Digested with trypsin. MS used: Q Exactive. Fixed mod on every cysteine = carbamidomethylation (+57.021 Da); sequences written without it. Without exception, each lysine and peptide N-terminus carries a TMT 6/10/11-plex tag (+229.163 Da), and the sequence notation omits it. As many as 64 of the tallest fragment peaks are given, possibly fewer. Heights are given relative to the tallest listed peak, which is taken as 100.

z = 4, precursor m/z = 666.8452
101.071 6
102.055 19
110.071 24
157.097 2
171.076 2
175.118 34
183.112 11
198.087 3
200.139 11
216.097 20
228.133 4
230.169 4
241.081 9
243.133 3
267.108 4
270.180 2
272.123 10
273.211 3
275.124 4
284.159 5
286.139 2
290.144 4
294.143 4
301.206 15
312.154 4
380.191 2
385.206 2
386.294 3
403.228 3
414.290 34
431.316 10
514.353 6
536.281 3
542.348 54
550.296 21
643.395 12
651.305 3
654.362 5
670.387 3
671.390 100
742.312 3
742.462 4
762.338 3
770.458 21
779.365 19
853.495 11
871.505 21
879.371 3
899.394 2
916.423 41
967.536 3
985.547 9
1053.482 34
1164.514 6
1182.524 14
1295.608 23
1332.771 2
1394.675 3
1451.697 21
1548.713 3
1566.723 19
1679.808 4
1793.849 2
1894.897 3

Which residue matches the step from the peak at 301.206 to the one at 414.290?
gap=113.084; residue=leucine or isoleucine (L/I); residue mass=113.084

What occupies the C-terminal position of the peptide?
Residue: arginine (R).

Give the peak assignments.
175.118 (y1); 290.144 (y2); 403.228 (y3); 550.296 (y4); 779.365 (y6); 916.423 (y7); 1053.482 (y8); 1182.524 (y9); 1295.608 (y10); 1394.675 (y11); 1451.697 (y12); 1566.723 (y13); 1679.808 (y14); 1793.849 (y15); 1894.897 (y16); 301.206 (b1); 414.290 (b2); 542.348 (b3); 671.390 (b4); 770.458 (b5); 871.505 (b6); 985.547 (b7); 762.338 (y6-NH3); 899.394 (y7-NH3); 1164.514 (y9-H2O); 1548.713 (y13-H2O); 654.362 (b4-NH3); 853.495 (b6-H2O); 967.536 (b7-H2O); 273.211 (a1); 386.294 (a2); 514.353 (a3); 643.395 (a4); 742.462 (a5); 157.097 (GV internal); 198.087 (TN-H2O internal); 200.139 (NI-CO internal); 216.097 (TN internal); 228.133 (NI internal); 243.133 (LE internal); 267.108 (EH internal); 270.180 (GVL internal); 272.123 (DGV internal); 275.124 (HH internal); 286.139 (IDG internal); 380.191 (LEH internal); 385.206 (IDGV internal); 101.071 (immonium Q); 102.055 (immonium E); 110.071 (immonium H); 230.169 (cleaved tag)

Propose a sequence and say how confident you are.
ALQEVTNIDGVLEHHNDFLDR [high]

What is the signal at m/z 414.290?
m/z 414.290 is due to b2, that is, the first 2 residues (AL), charge 1+.

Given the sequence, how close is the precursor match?
The calculated m/z comes out at 666.8449, for an error of +0.4 ppm.

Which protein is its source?
Gamma-tubulin complex component (NEMVEDRAFT_v1g90458, A7RR43), residues 556 to 576.